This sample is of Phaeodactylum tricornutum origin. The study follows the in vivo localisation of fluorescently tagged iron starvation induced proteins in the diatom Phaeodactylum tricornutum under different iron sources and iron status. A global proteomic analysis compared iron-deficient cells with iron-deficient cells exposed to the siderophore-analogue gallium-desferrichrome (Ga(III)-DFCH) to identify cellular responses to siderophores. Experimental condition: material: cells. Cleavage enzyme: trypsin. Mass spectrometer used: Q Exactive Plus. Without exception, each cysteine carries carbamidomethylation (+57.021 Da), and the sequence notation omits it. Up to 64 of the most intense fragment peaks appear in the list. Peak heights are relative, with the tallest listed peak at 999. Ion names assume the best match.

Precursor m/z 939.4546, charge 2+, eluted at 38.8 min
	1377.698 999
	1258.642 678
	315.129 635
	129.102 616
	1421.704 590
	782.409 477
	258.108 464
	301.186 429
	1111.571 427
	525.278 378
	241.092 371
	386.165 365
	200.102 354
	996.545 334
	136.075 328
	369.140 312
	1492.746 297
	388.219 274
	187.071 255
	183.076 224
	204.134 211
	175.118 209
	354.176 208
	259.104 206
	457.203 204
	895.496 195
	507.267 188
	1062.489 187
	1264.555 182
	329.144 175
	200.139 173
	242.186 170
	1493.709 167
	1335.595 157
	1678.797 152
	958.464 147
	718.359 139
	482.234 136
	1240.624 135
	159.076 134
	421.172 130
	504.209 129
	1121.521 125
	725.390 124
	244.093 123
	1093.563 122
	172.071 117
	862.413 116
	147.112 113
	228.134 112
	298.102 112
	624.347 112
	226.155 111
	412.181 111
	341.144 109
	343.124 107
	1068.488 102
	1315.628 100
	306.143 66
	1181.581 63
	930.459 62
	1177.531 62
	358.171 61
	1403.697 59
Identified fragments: -
First choice: no reliable match
Observed mass: 1876.895 Da